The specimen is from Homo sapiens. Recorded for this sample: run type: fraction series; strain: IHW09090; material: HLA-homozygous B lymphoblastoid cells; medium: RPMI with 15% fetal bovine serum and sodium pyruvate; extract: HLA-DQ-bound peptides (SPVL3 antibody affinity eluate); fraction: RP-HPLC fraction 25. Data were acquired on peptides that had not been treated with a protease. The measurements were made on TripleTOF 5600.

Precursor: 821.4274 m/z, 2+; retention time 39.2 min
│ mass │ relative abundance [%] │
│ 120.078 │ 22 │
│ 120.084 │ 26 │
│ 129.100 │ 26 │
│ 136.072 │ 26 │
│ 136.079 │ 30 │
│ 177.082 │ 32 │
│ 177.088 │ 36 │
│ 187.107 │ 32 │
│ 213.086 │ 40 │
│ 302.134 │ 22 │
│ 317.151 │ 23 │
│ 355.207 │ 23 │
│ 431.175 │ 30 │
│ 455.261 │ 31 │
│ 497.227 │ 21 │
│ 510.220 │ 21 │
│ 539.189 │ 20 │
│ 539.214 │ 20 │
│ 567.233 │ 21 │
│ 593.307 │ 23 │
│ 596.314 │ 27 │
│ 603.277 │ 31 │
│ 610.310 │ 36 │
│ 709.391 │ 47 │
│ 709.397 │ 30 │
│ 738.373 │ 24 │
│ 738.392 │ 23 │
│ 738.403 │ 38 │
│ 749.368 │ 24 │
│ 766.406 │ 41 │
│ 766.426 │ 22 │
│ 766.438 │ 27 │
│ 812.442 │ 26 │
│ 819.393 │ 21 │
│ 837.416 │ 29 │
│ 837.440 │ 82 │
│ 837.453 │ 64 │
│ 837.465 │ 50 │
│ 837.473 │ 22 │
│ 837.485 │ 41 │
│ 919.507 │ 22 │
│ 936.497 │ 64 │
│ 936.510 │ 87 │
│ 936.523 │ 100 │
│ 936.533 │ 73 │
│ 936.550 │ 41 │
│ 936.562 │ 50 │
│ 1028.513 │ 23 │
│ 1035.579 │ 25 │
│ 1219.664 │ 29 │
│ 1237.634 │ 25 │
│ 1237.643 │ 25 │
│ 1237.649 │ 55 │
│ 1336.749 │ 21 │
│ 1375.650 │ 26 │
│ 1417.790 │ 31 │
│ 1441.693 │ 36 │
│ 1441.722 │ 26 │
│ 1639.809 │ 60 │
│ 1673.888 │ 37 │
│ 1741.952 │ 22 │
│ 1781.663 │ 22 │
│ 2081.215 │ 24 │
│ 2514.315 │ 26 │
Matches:
* VPDGLNLGAVVSDVETG	99%
Chemical formula: C70H116N18O27; Calculated monoisotopic mass: 1640.8257 Da; Precursor mass error: +8.8 ppm; Share of listed intensity explained: 26%; Bonds covered: 9 of 16; Protein's organism: Homo sapiens; Precursor neutral mass: 1640.840 Da; Order taken from the database: V1-N6, S12-D13, T16-G17
What each peak is:
ion	m/z
y2	177.088
internal-VSD	302.134
internal-SDVE	431.175
b6	596.314
b7	709.391
b8-NH3	749.368
b8	766.406
precursor-H2O^2	812.442
b9	837.440
b10-NH3	919.507
b10	936.510
y11-H2O	1028.513
b11	1035.579
b13-H2O	1219.664
b13	1237.643
b14	1336.749